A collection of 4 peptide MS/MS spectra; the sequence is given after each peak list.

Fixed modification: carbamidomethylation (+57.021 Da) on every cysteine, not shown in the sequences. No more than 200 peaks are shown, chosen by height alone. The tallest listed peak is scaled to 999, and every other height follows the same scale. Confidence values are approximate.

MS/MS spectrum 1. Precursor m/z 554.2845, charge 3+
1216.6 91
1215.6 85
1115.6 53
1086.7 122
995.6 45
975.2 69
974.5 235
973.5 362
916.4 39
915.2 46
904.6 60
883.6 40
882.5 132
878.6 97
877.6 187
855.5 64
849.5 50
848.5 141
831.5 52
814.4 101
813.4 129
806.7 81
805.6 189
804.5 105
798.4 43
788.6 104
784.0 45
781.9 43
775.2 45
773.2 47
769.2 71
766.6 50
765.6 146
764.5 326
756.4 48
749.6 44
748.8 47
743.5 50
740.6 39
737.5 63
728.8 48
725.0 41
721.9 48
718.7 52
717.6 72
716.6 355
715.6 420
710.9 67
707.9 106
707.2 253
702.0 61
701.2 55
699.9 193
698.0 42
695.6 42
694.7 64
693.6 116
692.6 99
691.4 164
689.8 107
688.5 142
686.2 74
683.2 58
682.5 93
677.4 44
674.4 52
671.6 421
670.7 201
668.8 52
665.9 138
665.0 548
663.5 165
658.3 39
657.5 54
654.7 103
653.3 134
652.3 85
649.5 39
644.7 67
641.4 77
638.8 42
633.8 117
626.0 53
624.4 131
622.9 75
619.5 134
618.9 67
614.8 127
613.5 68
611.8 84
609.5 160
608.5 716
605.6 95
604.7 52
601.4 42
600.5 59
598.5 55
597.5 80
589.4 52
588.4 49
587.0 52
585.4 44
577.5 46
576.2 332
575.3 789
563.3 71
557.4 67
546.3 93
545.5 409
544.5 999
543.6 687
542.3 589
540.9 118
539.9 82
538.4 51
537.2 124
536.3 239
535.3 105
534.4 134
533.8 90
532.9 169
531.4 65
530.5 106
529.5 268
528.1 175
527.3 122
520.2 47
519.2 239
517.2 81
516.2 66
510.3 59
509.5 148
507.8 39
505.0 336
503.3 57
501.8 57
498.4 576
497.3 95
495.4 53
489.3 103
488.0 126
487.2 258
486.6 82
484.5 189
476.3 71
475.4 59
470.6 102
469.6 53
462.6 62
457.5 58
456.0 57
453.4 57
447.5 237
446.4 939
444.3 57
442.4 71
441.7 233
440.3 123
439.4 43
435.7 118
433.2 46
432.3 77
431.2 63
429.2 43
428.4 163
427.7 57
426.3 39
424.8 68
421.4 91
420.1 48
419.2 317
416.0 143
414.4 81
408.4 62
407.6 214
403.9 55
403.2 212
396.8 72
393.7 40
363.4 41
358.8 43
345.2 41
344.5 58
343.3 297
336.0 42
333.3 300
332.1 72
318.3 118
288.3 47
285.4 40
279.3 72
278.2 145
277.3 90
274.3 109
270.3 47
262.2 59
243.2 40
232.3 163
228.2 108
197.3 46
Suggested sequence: LPLESICCLELTGR 0.99
PTMs: only the fixed ones
Elemental formula: C70H121N19O23S2
Precursor mass error: -0.4 ppm
Observed mass: 1659.832 Da
Stretches of unproven order: L1-E4, S5-I6, G13-R14
Fragment ions: 446.4 = y4 | 575.3 = y5 | 608.5 = b10(2+) | 543.6 = b9(2+) | 665.0 = b11(2+) | 715.6 = b12(2+) | 973.5 = b8 | 505.0 = y8(2+) | 576.2 = y5 M+1 | 333.3 = y3 | 447.5 = y4 M+1 | 974.5 = b8 M+1 | 407.6 = b7(2+) | 232.3 = y2 | 428.4 = y4-H2O | 688.5 = y6 | 848.5 = y7 | 653.3 = b6 | 813.4 = b7 | 1086.7 = b9 | 1215.6 = b10 | 453.4 = b4 | 849.5 = y7 M+1 | 429.2 = y4-H2O M+1

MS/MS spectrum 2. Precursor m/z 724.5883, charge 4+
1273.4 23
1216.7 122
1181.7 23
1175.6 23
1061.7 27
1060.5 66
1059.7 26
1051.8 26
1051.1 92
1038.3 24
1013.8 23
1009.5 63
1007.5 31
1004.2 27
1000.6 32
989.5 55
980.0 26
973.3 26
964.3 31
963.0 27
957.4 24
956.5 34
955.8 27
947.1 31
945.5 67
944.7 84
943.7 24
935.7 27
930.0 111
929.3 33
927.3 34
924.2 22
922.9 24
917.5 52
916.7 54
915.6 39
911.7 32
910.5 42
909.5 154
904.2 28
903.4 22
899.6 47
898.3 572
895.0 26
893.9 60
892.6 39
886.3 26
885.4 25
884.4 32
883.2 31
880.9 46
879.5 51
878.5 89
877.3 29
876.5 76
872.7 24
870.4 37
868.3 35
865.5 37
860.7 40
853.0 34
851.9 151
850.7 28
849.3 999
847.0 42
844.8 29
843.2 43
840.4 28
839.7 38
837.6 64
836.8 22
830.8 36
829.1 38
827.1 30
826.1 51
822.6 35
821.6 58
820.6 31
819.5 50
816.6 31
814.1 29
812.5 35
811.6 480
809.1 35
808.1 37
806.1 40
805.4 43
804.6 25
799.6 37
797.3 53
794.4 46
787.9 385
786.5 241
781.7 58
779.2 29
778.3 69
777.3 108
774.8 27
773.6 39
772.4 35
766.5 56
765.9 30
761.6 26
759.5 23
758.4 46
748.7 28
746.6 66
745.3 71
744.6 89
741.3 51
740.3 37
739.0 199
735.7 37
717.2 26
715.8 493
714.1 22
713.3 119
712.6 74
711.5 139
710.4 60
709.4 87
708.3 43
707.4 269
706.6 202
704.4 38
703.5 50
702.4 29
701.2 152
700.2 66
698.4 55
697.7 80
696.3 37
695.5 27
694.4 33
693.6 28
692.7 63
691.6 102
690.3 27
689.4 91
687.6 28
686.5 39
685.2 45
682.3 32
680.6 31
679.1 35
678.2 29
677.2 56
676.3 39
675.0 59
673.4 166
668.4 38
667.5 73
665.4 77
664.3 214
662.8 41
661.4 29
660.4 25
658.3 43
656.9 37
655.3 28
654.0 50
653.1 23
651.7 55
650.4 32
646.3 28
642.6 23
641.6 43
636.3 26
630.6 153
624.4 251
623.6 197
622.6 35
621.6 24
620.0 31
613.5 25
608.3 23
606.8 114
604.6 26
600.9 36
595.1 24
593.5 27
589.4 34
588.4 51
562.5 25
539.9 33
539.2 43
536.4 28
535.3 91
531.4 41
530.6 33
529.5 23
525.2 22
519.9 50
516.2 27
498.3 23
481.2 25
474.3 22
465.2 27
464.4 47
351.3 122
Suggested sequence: LHHDHPTFQEGSGQMDAETLEALFGK 0.90
PTMs: none
Elemental formula: C126H187N35O42S
Precursor mass error: -1.8 ppm
Observed mass: 2894.324 Da
Stretches of unproven order: L1-Q14, G25-K26
Fragment ions: 849.3 = b23(3+) | 898.3 = b24(3+) | 811.6 = b22(3+) | 787.9 = b21(3+) | 786.5 = b14(2+) | 664.3 = y6 | 673.4 = b18(3+) | 909.5 = b16(2+) | 630.6 = b17(3+) | 851.9 = b15(2+) | 1216.7 = b22(2+) | 351.3 = y3 | 713.3 = b13-H2O(2+) | 606.8 = b16(3+) | 777.3 = y7 | 1051.1 = b19-H2O(2+) | 535.3 = y5 | 878.5 = y8 | 744.6 = b20(3+) | 944.7 = b17(2+) | 665.4 = y6 M+1 | 778.3 = y7 M+1 | 879.5 = y8 M+1 | 1007.5 = y9 | 536.4 = y5 M+1

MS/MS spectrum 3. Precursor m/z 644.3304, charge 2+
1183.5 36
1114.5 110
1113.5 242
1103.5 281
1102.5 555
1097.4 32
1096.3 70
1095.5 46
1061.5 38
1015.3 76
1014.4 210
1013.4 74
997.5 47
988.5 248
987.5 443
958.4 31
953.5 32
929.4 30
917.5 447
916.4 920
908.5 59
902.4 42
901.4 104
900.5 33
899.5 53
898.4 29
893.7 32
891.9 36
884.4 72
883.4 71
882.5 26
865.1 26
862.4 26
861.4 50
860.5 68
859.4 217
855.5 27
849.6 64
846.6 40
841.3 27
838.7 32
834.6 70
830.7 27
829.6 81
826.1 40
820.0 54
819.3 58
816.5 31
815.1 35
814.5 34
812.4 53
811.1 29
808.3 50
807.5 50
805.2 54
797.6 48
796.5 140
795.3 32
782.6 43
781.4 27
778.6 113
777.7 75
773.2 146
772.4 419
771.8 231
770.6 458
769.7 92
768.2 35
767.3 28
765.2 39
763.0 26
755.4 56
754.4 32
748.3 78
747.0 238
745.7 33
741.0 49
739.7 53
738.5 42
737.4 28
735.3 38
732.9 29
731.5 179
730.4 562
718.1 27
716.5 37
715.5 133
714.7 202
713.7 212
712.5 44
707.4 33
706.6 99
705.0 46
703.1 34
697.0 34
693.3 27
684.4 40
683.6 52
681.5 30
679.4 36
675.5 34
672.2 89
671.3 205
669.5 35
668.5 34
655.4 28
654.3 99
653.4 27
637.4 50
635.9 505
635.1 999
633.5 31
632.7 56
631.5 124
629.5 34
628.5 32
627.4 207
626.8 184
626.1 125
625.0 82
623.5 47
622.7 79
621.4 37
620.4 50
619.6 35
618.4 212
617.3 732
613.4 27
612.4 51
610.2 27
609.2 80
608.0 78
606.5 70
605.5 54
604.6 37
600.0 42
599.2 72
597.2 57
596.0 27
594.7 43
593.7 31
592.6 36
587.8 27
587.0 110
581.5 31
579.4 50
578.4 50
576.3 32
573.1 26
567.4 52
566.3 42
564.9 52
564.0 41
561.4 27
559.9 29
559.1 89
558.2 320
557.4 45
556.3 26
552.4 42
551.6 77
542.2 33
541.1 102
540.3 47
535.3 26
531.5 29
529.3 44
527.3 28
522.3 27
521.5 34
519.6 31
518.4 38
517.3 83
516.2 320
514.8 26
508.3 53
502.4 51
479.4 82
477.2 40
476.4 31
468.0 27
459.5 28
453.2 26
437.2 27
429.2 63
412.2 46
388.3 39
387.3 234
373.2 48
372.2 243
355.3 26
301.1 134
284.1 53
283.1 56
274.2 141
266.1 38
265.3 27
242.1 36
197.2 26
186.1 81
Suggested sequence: NADAGELTELVR 0.99
PTMs: none
Elemental formula: C53H90N16O21
Precursor mass error: -0.3 ppm
Observed mass: 1286.646 Da
Stretches of unproven order: N1-A2
Fragment ions: 635.1 = prec-H2O(2+) | 916.4 = y8 | 617.3 = y5 | 730.4 = y6 | 1102.5 = y10 | 917.5 = y8 M+1 | 987.5 = y9 | 772.4 = b8 | 558.2 = b6 | 516.2 = y4 | 1103.5 = y10 M+1 | 988.5 = y9 M+1 | 372.2 = b4 | 1113.5 = b11 | 387.3 = y3 | 859.4 = y7 | 618.4 = y5 M+1 | 1014.4 = b10 | 671.3 = b7 | 731.5 = y6 M+1 | 773.2 = b8 M+1 | 274.2 = y2 | 301.1 = b3 | 1114.5 = b11 M+1 | 901.4 = b9 | 541.1 = b6-NH3 | 654.3 = b7-NH3 | 672.2 = b7 M+1 | 559.1 = b6 M+1 | 517.3 = y4 M+1 | 186.1 = b2 | 1015.3 = b10 M+1 | 860.5 = y7 M+1 | 373.2 = b4 M+1 | 1095.5 = b11-H2O | 902.4 = b9 M+1 | 388.3 = y3 M+1 | 542.2 = b6-NH3 M+1 | 898.4 = y8-H2O | 655.4 = b7-NH3 M+1

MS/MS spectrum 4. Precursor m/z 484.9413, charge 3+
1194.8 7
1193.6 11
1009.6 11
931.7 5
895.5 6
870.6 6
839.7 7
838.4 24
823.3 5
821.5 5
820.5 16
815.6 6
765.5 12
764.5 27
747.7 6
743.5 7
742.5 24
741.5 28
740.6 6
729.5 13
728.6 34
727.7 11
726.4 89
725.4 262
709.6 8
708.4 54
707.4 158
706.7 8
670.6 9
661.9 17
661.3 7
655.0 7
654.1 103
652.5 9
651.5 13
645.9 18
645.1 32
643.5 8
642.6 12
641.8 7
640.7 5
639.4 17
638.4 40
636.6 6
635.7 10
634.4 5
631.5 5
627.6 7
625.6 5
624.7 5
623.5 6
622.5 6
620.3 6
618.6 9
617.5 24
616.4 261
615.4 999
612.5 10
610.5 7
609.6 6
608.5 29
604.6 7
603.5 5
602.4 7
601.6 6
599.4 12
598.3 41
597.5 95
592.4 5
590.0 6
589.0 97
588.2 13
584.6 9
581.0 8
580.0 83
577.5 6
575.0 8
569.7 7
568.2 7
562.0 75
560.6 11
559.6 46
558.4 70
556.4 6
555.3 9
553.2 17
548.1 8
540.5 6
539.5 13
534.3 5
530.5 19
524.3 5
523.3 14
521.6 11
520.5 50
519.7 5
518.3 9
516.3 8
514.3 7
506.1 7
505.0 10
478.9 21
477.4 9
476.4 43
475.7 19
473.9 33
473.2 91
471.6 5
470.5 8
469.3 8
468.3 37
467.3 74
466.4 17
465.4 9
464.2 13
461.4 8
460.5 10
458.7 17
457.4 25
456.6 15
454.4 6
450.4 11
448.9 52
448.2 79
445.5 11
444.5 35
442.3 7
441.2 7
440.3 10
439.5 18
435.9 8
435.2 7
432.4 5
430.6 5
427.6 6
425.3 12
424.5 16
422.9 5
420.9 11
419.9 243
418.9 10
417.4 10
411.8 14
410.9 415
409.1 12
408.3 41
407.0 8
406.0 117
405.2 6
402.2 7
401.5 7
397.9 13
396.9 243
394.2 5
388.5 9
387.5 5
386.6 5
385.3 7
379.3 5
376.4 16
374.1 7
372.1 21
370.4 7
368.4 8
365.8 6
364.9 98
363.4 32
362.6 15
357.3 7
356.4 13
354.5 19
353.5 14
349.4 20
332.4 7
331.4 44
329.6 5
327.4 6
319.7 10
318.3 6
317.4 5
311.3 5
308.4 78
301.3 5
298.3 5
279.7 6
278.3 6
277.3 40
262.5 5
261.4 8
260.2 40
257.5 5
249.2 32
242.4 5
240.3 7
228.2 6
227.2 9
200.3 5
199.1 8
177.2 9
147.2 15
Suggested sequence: IYVFDSLGNLALK 0.99
PTMs: none
Elemental formula: C69H109N15O19
Precursor mass error: -0.2 ppm
Observed mass: 1451.802 Da
Stretches of unproven order: I1-Y2, V3-D5
Fragment ions: 615.4 = y6 | 410.9 = b7-H2O(2+) | 725.4 = b6 | 616.4 = y6 M+1 | 419.9 = b7(2+) | 707.4 = b6-H2O | 654.1 = b12(2+) | 364.9 = y7(2+) | 589.0 = y11(2+) | 597.5 = b11(2+) | 726.4 = b6 M+1 | 580.0 = y11-H2O(2+) | 448.2 = b8(2+) | 308.4 = y6(2+) | 562.0 = b10(2+) | 558.4 = y5 | 708.4 = b6-H2O M+1 | 331.4 = y3 | 408.3 = y8(2+) | 260.2 = y2 | 277.3 = b2 | 638.4 = b5 | 444.5 = y4 | 728.6 = y7 | 363.4 = b6(2+) | 645.1 = b12-H2O(2+) | 249.2 = a2 | 838.4 = b7 | 639.4 = b5 M+1 | 729.5 = y7 M+1 | 445.5 = y4 M+1

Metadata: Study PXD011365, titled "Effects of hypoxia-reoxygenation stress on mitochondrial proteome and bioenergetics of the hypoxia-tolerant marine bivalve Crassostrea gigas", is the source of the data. The specimen is from Magallana gigas. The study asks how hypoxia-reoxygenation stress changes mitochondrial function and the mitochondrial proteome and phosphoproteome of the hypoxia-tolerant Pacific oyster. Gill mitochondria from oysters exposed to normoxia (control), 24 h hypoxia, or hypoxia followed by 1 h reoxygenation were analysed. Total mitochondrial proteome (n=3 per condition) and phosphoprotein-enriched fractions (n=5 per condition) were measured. Cleaved with trypsin. Fragments were measured at unit resolution, so match them within 0.5 m/z.